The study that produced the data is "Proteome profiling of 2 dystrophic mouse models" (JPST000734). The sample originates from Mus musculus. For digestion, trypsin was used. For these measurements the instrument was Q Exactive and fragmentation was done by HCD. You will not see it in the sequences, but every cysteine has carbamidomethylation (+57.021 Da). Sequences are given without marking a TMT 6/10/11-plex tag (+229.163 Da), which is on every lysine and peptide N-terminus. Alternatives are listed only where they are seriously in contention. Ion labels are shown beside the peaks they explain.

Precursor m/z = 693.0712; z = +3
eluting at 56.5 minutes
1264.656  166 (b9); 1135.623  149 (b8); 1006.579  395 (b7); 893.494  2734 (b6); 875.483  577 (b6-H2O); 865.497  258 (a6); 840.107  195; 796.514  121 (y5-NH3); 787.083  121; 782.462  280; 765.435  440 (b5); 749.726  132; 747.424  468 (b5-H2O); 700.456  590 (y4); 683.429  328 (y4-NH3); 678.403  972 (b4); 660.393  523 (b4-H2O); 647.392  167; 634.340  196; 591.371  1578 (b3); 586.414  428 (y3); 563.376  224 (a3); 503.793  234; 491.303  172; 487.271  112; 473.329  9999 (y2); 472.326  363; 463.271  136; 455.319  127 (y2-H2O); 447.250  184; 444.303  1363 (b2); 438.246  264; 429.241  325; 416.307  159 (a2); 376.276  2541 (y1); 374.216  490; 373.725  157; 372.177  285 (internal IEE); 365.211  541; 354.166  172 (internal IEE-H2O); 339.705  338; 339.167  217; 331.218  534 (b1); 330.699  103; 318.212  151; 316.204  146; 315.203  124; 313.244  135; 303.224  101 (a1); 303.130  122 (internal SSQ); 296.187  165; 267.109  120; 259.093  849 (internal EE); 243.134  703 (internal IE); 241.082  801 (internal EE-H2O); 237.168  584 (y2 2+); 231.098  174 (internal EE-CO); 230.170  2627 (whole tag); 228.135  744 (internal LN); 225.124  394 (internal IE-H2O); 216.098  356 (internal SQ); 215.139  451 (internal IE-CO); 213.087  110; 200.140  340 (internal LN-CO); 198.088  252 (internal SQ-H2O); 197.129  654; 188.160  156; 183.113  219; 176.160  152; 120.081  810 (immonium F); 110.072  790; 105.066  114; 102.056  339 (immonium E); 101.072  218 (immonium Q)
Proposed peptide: TLFSSQIEELNLPK
Confidence: confident
Mods: only the fixed ones; Theoretical neutral mass: 2076.1873 Da; Explained intensity: 82%; Bond coverage: 13 of 13; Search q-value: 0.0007; Protein: Serine (or cysteine) peptidase inhibitor, clade A, member 3K (Serpina3k, A0A0R4J0I1); Organism: Mus musculus; Measured neutral mass: 2076.192 Da